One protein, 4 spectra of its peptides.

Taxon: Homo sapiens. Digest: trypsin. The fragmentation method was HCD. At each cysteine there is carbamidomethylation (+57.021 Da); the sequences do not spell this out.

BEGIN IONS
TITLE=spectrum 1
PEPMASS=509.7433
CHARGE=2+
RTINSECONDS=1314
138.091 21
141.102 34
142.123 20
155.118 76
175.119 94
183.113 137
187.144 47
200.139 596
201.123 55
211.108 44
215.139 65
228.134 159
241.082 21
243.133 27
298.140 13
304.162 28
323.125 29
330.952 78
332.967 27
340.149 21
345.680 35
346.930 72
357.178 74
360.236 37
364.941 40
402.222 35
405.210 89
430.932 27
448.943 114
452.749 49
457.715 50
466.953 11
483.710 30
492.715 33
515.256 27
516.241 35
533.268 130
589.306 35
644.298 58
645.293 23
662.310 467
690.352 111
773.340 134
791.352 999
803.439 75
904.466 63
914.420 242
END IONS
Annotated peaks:
y1 +R: 175.12
y2 +E: 304.16
y3 +T: 405.21
y4 +Q: 533.27
y5 +E: 662.31
y6 +E: 791.35
b2 +NL: 228.13
b3 +E: 357.18
y4-H2O: 515.26
y4-NH3: 516.24
y5-H2O: 644.30
y6-H2O: 773.34
b2-NH3: 211.11
b3-NH3: 340.15
a2: 200.14
int(LE-CO): 215.14
int(LE): 243.13
Matches:
- NLEEQTER | firm

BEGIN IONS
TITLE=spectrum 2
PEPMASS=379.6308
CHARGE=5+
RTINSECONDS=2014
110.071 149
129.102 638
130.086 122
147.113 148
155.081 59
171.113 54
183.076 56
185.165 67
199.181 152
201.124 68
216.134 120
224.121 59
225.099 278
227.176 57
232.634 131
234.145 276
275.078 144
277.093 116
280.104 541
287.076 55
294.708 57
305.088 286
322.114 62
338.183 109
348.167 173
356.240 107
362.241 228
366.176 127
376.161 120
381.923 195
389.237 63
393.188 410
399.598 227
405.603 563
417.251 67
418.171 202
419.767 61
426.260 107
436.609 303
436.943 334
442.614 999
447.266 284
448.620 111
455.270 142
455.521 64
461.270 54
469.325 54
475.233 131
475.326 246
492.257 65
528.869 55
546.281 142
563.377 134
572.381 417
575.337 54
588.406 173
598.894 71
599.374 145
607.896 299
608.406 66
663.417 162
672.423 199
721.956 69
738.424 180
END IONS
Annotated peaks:
y1 +K: 147.11
y2 +S: 234.15
y3 +K: 362.24
y4 +I: 475.33
y5 +L: 588.41
y5++: 294.71
y9++: 528.87
y10++ +S: 572.38
y10+++: 381.92
y11++ +A: 607.90
y11+++: 405.60
y12++ +E: 672.42
y12+++: 448.62
y13++ +V: 721.96
y1-H2O: 129.10
y1-NH3: 130.09
y2-H2O: 216.13
y10-H2O++: 563.38
y11-H2O++: 598.89
y12-H2O++: 663.42
b3-NH3: 322.11
int(SHI): 338.18
int(RAK): 356.24
int(IRAK): 469.33
Imm-H: 110.07
Matches:
- NSHIVEASIRAKLIKSK | firm

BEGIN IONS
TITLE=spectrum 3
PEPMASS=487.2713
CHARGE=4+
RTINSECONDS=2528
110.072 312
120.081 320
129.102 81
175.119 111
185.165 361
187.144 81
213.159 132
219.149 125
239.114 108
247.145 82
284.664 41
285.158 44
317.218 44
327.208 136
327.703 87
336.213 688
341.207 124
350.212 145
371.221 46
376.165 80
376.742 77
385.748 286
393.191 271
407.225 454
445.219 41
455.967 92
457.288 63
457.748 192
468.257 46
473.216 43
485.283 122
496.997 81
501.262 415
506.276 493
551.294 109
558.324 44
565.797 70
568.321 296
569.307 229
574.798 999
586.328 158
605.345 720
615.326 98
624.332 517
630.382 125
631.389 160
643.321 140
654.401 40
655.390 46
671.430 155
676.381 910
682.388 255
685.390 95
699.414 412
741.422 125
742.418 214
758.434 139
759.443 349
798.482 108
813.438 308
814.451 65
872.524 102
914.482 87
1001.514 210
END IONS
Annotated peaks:
y1 +R: 175.12
y3 +SM: 393.19
y4 +I: 506.28
y5 +V: 605.35
y6 +A: 676.38
y7 +H: 813.44
y7++: 407.23
y8 +T: 914.48
y8++: 457.75
y9 +S: 1001.51
y9++: 501.26
y10++ +F: 574.80
y11++ +V: 624.33
b4: 485.28
b5 +T: 586.33
b6 +L: 699.41
b6++: 350.21
b7 +V: 798.48
y3-NH3: 376.17
y10-H2O++: 565.80
y11-H2O++: 615.33
b4-NH3: 468.26
b5-H2O: 568.32
b5-NH3: 569.31
b5-H2O++: 284.66
b5-NH3++: 285.16
b6-NH3: 682.39
b6-H2O++: 341.21
a4: 457.29
int(LV-CO): 185.17
int(LV): 213.16
int(VF-CO): 219.15
int(TH): 239.11
int(VF): 247.15
int(FSTH): 473.22
Imm-H: 110.07
Imm-F: 120.08
Matches:
- KRAETLVFSTHAVISMR | firm

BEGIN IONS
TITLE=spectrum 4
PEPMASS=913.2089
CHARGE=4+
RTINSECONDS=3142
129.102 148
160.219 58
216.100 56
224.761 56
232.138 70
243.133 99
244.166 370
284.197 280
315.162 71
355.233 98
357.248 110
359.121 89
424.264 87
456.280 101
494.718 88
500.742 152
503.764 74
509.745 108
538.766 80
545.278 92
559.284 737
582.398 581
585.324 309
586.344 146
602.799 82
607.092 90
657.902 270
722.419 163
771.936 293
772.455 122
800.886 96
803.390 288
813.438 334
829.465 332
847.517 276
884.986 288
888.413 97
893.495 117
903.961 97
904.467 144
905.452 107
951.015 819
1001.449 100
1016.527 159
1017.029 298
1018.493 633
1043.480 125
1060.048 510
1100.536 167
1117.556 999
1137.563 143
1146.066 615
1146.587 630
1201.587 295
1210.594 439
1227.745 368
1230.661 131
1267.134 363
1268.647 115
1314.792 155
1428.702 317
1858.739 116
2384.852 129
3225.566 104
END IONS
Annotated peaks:
y2 +PK: 244.17
y3 +L: 357.25
y5 +PK: 582.40
y7 +HQ: 847.52
y7++: 424.26
y11: 1227.75
y12 +S: 1314.79
y12++: 657.90
y13++ +E: 722.42
y15++ +DV: 829.47
y16++ +Q: 893.50
y17++ +D: 951.02
y18++ +M: 1016.53
y19++ +S: 1060.05
y21++ +GD: 1146.07
y22++ +E: 1210.59
y23++ +L: 1267.13
b3 +[Acetyl]-AKL: 355.23
b4 +T: 456.28
b5 +E: 585.32
b7 +SM: 803.39
b9 +TN: 1018.49
b9++: 509.75
b10 +V: 1117.56
b10++: 559.28
b11 +L: 1230.66
y1-H2O: 129.10
y16-NH3++: 884.99
y21-NH3++: 1137.56
y22-H2O++: 1201.59
b9-NH3: 1001.45
b9-H2O++: 500.74
b10-NH3: 1100.54
b15-H2O++: 800.89
int(TN): 216.10
int(LE): 243.13
int(VAI): 284.20
int(DQD): 359.12
y18++ isotope: 1017.03
Matches:
- [Acetyl]-AKLTESMTNVLEGDSMDQDVESPVAIHQPKLPK | firm

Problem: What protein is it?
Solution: G protein-activated inward rectifier potassium channel 2 (KCNJ6, P48051).

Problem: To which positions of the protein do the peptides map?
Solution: AKLTESMTNVLEGDSMDQDVESPVAIHQPKLPK (2-34), KRAETLVFSTHAVISMR (198-214), NSHIVEASIRAKLIKSK (229-245), NLEEQTER (403-410).

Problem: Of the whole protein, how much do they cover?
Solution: 18%, that is 75 of 423 residues.